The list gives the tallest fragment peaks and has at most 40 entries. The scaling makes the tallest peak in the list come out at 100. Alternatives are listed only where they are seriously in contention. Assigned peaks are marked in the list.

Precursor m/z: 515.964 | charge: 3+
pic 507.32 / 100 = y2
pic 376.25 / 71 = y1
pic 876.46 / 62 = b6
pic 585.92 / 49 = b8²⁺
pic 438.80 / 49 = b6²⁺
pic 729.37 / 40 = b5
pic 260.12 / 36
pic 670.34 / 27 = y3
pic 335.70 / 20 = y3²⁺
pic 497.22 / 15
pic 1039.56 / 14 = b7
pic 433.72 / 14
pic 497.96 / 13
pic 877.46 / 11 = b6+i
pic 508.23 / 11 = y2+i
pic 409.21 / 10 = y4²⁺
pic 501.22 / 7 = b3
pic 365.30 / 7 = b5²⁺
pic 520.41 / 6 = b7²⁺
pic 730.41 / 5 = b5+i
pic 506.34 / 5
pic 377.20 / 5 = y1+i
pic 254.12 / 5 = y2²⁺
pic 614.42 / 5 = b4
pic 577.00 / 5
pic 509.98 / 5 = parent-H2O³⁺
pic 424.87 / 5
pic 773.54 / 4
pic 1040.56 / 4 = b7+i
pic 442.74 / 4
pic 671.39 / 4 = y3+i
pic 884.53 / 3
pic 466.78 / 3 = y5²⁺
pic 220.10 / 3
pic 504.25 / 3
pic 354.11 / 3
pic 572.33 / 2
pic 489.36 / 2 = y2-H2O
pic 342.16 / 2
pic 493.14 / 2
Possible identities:
1. [TMT6plex]-SALLDFYMK[TMT6plex] (confidence 99%)
PTMs: a TMT 6/10/11-plex tag on the N-terminus and a TMT 6/10/11-plex tag on K9; Theoretical neutral mass: 1544.8678 Da; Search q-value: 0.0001; Source protein: Stalled ribosome sensor GCN1 (GCN1, Q92616); Location: 221-229

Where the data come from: Sampled organism(s): Homo sapiens. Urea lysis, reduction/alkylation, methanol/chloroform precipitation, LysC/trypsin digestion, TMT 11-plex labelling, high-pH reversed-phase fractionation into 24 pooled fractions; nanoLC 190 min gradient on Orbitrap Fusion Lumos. Recorded for this sample: run type: fraction series; strain: Jurkat; material: cells; health: T-cell acute lymphoblastic leukemia cell line; time: 4 hours; tmt channels: vehicle (DMSO) x3, ALV1 1 µM, ALV2 1 µM; fraction: 3. Proteolysis: trypsin. Fragment spectra were generated by CID and measured on Orbitrap Fusion Lumos. Fragment tolerance: 0.5 m/z.